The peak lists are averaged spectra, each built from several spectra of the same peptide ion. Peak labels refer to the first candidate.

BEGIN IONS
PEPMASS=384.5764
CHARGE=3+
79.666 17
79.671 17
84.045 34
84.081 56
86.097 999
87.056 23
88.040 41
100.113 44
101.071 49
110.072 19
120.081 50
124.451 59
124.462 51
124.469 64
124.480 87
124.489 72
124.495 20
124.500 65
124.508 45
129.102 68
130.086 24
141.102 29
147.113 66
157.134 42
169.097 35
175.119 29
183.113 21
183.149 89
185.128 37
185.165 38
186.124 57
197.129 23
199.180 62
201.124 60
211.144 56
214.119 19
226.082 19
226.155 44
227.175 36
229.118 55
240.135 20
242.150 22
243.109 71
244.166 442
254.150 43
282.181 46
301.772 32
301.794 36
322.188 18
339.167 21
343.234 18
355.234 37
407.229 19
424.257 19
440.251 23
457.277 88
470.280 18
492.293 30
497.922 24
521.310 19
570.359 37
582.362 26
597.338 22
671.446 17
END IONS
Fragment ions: 86.097 = imm L/I; 244.166 = y2; 457.277 = y4; 243.109 = int. QN; 129.102 = y1-H2O; 147.113 = y1; 199.180 = a2; 186.124 = int. NV-CO; 84.081 = imm K-NH3; 101.071 = imm Q; 226.155 = y2-H2O; 355.234 = b3; 570.359 = y5; 227.175 = b2; 84.045 = imm Q-NH3; 582.362 = b5; 130.086 = y1-NH3; 440.251 = y4-NH3; 197.129 = int. VP; 87.056 = imm N; 242.150 = int. LQ; 424.257 = int. LNVP; 214.119 = int. NV; 343.234 = y3
Rank 1: LLQNLLNVPK
Confidence: very high
Chemical formula: C53H94N14O14
Theoretical neutral mass: 1150.7074 Da
Backbone bonds with an ion: 7 of 9
Protein match: Anthranilate synthase component 1 (trpE, P00895)
Protein's organism: Escherichia coli
Residues whose order the peaks leave open: N4-L5

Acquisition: The biological material was derived from Escherichia coli. MS/MS fragmentation: HCD.